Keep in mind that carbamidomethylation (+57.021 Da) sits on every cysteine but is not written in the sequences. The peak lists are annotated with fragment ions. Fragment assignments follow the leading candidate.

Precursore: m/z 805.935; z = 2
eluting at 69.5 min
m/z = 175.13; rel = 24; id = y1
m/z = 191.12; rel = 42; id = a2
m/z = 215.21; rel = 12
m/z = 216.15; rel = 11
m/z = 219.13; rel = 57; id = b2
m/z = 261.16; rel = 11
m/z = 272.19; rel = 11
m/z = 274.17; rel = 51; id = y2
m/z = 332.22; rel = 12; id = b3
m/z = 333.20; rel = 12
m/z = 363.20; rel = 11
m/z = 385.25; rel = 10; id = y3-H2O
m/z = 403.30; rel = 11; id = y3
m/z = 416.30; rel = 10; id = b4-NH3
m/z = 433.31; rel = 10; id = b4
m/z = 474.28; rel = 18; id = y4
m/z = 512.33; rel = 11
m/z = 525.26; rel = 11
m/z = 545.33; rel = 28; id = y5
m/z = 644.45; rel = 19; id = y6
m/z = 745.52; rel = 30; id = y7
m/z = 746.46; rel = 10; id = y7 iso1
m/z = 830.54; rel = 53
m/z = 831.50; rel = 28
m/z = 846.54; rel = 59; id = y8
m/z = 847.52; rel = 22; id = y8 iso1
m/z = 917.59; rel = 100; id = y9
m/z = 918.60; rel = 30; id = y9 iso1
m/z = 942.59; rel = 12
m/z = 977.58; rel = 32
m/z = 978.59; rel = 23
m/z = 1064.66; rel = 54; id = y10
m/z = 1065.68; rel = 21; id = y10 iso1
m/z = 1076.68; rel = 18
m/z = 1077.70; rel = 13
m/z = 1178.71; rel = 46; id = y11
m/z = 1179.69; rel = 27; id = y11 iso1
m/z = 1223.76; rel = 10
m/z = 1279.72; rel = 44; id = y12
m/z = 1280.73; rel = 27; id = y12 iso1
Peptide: AFLTNFATTVAAEVR
Confidence: 0.99
Mods: none
Molecular formula: C73H115N19O22
Share of listed intensity explained: 73%
Source protein: Short-chain dehydrogenase, putative (Tb10.389.1500, Q389B9)
Location: 207-221
Taxon: Trypanosoma brucei
Precursor neutral mass: 1609.855 Da
Residues the ladder does not order: A1-F2

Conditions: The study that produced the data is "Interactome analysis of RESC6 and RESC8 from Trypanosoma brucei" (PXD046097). This one is from Trypanosoma brucei. Biotin labelling (100 µM, 20 min), mitochondrial isolation, streptavidin bead pulldown, SDS-aided on-bead precipitation and trypsin digestion; nano-LC on a 65 cm CSH C18 column, Orbitrap Fusion Lumos, DDA with HCD and ion trap MS2. Conditions of this sample: strain: procyclic form 29-13; material: mitochondrial extract; extract: streptavidin pulldown of biotinylated proteins; genotype: RESC8-TurboID, RESC14 RNAi. The proteins underwent trypsin digestion. The measurements used Orbitrap Fusion Lumos as the mass spectrometer and HCD for fragmentation. MS2 resolution: low (0.5 m/z tolerance).